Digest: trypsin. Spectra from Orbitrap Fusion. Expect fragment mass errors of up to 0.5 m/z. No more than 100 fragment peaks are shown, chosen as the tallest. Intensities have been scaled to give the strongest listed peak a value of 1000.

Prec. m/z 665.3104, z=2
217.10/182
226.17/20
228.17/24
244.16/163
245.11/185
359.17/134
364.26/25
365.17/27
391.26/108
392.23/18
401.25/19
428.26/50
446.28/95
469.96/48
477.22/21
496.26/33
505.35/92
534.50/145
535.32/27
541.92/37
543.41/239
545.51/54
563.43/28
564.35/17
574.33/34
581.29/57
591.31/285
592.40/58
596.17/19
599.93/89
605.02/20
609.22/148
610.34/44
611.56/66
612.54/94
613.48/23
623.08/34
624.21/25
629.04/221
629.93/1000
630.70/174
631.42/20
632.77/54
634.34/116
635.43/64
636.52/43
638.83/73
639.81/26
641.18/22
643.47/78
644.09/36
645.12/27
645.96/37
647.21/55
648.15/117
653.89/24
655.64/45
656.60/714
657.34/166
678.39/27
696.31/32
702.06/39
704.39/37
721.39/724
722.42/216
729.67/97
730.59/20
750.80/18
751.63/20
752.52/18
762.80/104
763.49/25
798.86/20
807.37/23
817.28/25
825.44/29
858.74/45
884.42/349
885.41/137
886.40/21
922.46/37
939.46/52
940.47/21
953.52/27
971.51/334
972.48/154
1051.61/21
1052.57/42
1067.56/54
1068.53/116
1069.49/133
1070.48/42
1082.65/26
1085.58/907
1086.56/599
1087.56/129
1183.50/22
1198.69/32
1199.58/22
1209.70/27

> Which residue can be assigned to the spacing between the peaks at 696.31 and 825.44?
Gap: 129.13 | Match: glutamate (E) | Residue mass: 129.04

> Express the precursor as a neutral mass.
Subtract 1.00728 from the m/z and multiply the result by 2: 1328.606 Da.

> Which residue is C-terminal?
K (lysine).

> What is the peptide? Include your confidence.
MINSYSENFPK, probability 0.99

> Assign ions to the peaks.
* 1085.58 = y9
* 721.39 = y6
* 656.60 = prec-H2O²⁺
* 884.42 = y7
* 971.51 = y8
* 591.31 = b5-H2O
* 543.41 = y9²⁺
* 722.42 = y6 isotope
* 245.11 = b2
* 217.10 = a2
* 244.16 = y2
* 972.48 = y8 isotope
* 609.22 = b5
* 534.50 = y9-H2O²⁺
* 885.41 = y7 isotope
* 359.17 = b3
* 1069.49 = b9-NH3
* 1068.53 = b9-H2O or y9-NH3
* 634.34 = y5
* 391.26 = y3
* 446.28 = b4
* 505.35 = y4
* 599.93 = y10²⁺
* 635.43 = y5 isotope
* 592.40 = b5-H2O isotope
* 581.29 = a5
* 1067.56 = y9-H2O
* 939.46 = b8
* 428.26 = b4-H2O
* 610.34 = b5 isotope
* 1070.48 = b9-NH3 isotope
* 704.39 = y6-NH3
* 922.46 = b8-NH3
* 696.31 = b6
* 825.44 = b7
* 678.39 = b6-H2O
* 953.52 = y8-H2O
* 807.37 = b7-H2O
* 1183.50 = b10
* 940.47 = b8 isotope
* 226.17 = y2-H2O
* 392.23 = y3 isotope

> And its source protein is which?
DNA processing protein DprA (B2M23_17780, A0AAC9W421), residues 82 to 92.

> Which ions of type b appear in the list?
b2, b3, b4, b5, b6, b7, b8 and b10.

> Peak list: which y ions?
y2, y3, y4, y5, y6, y7, y8, y9 and y10.

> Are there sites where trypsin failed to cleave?
None were missed.